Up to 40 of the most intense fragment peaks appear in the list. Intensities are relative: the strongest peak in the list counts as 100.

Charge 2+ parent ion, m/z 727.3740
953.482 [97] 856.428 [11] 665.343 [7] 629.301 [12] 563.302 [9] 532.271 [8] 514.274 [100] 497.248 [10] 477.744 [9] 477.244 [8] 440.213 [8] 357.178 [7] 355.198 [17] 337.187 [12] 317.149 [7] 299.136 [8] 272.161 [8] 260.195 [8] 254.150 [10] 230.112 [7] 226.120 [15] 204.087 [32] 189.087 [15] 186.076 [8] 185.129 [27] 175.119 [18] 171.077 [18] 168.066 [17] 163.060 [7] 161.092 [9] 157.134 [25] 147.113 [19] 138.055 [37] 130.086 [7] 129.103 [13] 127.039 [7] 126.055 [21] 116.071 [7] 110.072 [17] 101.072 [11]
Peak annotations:
175.119: y1
514.274: y4
629.301: y5
856.428: y7
953.482: y8
477.244: y8(2+)
185.129: b2
272.161: b3
497.248: y4-NH3
532.271: y9-H2O(2+)
254.150: b3-H2O
355.198: b4-H2O
157.134: a2
161.092: internal ST-CO
171.077: internal ST-H2O
189.087: internal ST
226.120: internal QP
230.112: internal TQ
440.213: internal PQVD
101.072: imm(Q)
477.744: y8(2+) 13C
Leading candidate: ALSTQPQVDPQNR
Confidence in the match: 0.99
Chemical formula: C60H100N20O22
Intensity explained: 64%
Cleavages seen: 7 of 12
Precursor neutral mass: 1452.733 Da

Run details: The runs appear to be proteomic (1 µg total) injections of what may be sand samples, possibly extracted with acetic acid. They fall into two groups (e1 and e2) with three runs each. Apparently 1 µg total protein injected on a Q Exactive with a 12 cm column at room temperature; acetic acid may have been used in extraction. Digest: trypsin. The fragmentation method was HCD.